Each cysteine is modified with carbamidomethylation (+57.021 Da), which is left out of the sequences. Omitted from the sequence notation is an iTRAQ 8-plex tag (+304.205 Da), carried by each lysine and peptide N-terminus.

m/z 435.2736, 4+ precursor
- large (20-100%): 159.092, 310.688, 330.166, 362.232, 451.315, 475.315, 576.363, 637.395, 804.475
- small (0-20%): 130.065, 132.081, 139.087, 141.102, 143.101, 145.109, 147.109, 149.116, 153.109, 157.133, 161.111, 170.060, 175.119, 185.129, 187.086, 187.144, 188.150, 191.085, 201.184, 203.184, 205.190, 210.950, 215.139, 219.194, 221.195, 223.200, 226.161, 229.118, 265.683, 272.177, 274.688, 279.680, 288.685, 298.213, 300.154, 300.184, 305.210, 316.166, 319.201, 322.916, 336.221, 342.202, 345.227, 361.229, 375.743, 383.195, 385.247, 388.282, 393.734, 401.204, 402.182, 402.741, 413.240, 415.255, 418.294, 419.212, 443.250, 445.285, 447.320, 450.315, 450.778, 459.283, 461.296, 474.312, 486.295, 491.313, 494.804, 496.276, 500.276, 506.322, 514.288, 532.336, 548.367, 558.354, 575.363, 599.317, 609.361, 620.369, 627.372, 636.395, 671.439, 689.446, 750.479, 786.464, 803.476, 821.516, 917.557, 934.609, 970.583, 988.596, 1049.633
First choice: GITIDIALWK
Reliability: confident, 99%
Modifications: only the fixed ones
Elemental formula: C68[13C]14H136N18[15N]2O20
Mass error: +0.2 ppm
Matched intensity: 76%
Backbone bonds with an ion: 9 of 9
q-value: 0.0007
Protein match: Elongation factor 1 alpha (Q5EUA2)
Location: 52-61
Protein's organism: Phaeodactylum tricornutum
Neutral mass: 1737.065 Da
Interpreted peaks: y_1 451.315, y_1 2+ 226.161, y_2 637.395, y_2 2+ 319.201, y_3 750.479, y_3 2+ 375.743, y_4 821.516, y_5 934.609, y_6 1049.633, b_1 362.232, b_2 475.315, b_3 576.363, b_4 689.446, b_5 804.475, b_6 917.557, b_7 988.596, y_2-NH3 620.369, y_2-NH3 2+ 310.688, b_3-H2O 558.354, b_4-H2O 671.439, b_5-H2O 786.464, b_7-H2O 970.583, a_2 447.320, a_3 548.367, internal IA-CO 157.133, internal IA 185.129, internal IT-CO 187.144, internal IT 215.139, internal ID 229.118, internal IAL 298.213, internal DIA 300.154, internal TID 330.166, internal IDI 342.202, internal IDIA 413.240, internal ITID 443.250, immonium W 159.092, intact tag 305.210

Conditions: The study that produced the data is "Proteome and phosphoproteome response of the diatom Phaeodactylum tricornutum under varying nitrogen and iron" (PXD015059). The sample is from Phaeodactylum tricornutum. Conditions of this sample: material: cells. Enzyme: trypsin. Instrument: LTQ Orbitrap Velos.